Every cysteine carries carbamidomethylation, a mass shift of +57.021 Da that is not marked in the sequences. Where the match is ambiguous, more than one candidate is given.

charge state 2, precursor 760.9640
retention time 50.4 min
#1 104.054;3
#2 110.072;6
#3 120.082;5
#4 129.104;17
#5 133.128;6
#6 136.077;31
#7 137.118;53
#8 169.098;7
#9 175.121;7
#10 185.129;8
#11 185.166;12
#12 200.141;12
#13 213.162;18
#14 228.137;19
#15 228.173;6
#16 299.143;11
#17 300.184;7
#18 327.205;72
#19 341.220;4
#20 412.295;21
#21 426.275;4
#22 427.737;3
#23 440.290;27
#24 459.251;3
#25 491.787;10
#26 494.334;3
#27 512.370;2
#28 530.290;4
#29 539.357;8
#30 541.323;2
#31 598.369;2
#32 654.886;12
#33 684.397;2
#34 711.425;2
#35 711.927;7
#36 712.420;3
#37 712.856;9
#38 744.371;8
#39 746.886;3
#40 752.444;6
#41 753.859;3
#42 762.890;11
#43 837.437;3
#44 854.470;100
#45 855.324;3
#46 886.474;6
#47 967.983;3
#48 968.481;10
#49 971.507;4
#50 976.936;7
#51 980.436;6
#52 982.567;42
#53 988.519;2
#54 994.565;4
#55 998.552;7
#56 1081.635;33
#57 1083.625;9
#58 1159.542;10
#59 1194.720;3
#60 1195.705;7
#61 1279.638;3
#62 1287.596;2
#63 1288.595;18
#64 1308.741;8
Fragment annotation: immonium H 110.072 | immonium F 120.082 | y1 175.121 | internal IA 185.129 | a2 185.166 | internal LN-CO 200.141 | b2 213.162 | internal LN 228.137 | internal VK 228.173 | b3 327.205 | internal LNI 341.220 | a4 412.295 | y7++ 427.737 | b4 440.290 | y3 459.251 | y8++ 491.787 | y4 530.290 | b5 539.357 | y9++ 541.323 | y11++ 654.886 | y12++ 711.425 | precursor-NH3++ 752.444 | y7-NH3 837.437 | y7 854.470 | y8 982.567 | y9 1081.635 | y10 1194.720
Possible peptides:
1) VLNIVKPNIAHFR, probability 99%
Mods: none
Theoretical neutral mass: 1519.8987 Da
Intensity explained: 60%
Cleavages seen: 9 of 12
Protein's organism: Homo sapiens
Observed mass: 1519.913 Da
Order not fixed by the main ion series: P7-I9, H11-F12

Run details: Derived from Homo sapiens. The peptides come from proteins digested with trypsin. The spectra were recorded with HCD fragmentation.